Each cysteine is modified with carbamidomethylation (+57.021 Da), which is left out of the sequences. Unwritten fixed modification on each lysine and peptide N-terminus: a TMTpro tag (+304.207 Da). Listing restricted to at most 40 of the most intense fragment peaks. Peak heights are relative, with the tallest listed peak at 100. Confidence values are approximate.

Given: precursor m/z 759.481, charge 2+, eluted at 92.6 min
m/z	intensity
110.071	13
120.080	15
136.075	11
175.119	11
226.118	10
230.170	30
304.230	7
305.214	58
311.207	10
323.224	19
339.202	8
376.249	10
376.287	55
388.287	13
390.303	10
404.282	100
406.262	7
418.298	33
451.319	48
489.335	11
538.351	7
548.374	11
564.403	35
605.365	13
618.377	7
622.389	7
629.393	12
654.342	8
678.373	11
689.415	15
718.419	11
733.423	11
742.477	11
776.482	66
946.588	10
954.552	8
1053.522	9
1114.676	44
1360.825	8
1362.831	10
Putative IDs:
* VPAGLPDLK (prob. 0.99)
Modifications: only the fixed ones; Elemental formula: C58[13C]14H122N12[15N]4O18; Share of listed intensity explained: 59%; Bond coverage: 6 of 8; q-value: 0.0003; Protein: Biglycan (Bgn, P28653); Position in protein: 293-301; Neutral mass: 1516.947 Da
Ions assigned:
- 404.282: b1+
- 776.482: y4+
- 305.214: cleaved tag
- 376.287: a1+
- 451.319: y1+
- 1114.676: y8+
- 564.403: y2+
- 629.393: b4+
- 742.477: b5+
- 226.118: internal PAG
- 946.588: y6+
- 954.552: b7+
- 339.202: internal PAGL

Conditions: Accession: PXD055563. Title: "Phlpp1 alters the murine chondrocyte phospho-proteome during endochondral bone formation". Species sampled: Mus musculus. Recorded for this sample: material: chondrocytes; extract: total protein (unenriched); fraction: 01. Proteins were cut into peptides with trypsin. The data come from Orbitrap Fusion Lumos.